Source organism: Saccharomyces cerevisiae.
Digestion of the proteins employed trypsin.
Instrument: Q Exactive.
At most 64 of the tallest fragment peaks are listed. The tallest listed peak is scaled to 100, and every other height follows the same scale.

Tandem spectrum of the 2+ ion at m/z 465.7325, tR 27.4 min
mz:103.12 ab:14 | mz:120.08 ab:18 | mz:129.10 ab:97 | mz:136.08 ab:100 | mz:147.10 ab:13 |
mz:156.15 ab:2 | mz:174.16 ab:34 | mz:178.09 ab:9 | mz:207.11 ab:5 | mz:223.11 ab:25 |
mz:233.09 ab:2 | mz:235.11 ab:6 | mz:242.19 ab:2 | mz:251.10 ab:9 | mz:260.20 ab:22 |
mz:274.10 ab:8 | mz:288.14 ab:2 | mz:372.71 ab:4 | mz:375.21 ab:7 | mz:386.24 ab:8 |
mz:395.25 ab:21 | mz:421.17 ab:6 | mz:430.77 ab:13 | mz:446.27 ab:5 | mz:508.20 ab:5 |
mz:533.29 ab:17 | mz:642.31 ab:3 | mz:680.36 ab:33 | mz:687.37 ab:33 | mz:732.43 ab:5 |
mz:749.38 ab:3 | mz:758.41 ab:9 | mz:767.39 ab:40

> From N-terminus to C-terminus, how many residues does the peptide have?
A total of 8 residues.

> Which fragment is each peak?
[(260.20, "y(2) +LK"), (446.27, "y(4) +AD"), (533.29, "y(5) +S"), (680.36, "y(6) +F"), (767.39, "y(7) +S"), (251.10, "b(2) +YS"), (129.10, "y(1)-H2O"), (242.19, "y(2)-H2O"), (749.38, "y(7)-H2O"), (233.09, "b(2)-H2O"), (223.11, "a(2)"), (207.11, "int(SF-CO)"), (235.11, "int(SF)"), (274.10, "int(SAD)"), (421.17, "int(FSAD)"), (120.08, "imm F"), (136.08, "imm Y")]

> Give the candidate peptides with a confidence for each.
YSFSADLK
Match probability: 99%
Other candidates: none found

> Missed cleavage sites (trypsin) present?
There are none.

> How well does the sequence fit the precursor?
The calculated m/z comes out at 465.7320, for an error of +1.1 ppm.

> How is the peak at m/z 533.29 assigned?
The peak at m/z 533.29 is the ion y(5), which here means the last 5 residues (SADLK), charge 1+.